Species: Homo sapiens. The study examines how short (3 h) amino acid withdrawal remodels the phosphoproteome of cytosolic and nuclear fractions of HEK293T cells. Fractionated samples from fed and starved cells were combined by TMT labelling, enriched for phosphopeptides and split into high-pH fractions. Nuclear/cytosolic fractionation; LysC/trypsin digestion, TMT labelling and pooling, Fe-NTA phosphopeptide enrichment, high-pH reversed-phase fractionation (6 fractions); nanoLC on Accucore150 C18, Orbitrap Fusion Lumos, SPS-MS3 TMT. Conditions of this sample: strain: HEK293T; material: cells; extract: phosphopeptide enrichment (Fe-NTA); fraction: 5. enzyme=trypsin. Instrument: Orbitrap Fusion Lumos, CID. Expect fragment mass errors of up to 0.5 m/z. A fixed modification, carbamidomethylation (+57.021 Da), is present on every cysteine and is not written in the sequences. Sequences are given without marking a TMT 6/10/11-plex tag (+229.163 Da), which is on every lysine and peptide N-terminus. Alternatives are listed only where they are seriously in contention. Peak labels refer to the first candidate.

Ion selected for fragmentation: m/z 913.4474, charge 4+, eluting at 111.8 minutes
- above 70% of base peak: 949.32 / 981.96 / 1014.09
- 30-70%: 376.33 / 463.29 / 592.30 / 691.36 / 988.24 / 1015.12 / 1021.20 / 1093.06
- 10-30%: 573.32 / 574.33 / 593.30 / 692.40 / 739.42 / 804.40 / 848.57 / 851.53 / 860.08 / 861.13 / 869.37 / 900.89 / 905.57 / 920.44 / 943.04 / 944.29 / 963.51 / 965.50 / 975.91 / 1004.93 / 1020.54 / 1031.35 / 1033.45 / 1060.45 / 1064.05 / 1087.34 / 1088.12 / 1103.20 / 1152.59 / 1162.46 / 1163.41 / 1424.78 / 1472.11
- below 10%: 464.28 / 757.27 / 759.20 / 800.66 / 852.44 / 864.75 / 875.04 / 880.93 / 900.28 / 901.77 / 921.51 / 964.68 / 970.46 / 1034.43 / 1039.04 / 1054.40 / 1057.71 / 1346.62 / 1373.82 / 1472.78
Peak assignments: 376.33 -> y1 | 463.29 -> y2 | 464.28 -> y2 13C | 573.32 -> b3 | 592.30 -> y3 | 593.30 -> y3 13C | 691.36 -> y4 | 692.40 -> y4 13C | 739.42 -> b5-H2O or y11++ | 757.27 -> b5 | 804.40 -> y5 | 851.53 -> b13-H3PO4++ | 869.37 -> y13++ | 900.89 -> b13++ | 905.57 -> y6 | 920.44 -> b6 | 921.51 -> b6 13C | 981.96 -> y15-H2O++ | 1004.93 -> b15-H2O++ | 1014.09 -> b15++ | 1033.45 -> b7 | 1034.43 -> b7 13C | 1087.34 -> b16++ | 1103.20 -> b17-H3PO4++ | 1162.46 -> b8 | 1163.41 -> b8 13C | 1346.62 -> b10-H3PO4 | 1373.82 -> b21++
Leading candidate: LTEPSYLEDS[Phospho]PEENLFETNDLTIVESK - secure, 98%
Modified residues: phosphorylation on S10; Formula: C152[13C]8H251N32[15N]2O60P; Precursor mass error: +0.6 ppm; Intensity explained: 49%; Bonds covered: 15 of 26; From protein: Rho GTPase-activating protein 11A (ARHGAP11A, Q6P4F7); Taxon: Homo sapiens; Stretches of unproven order: L1-E3, P4-S5, D9-E13, E17-L21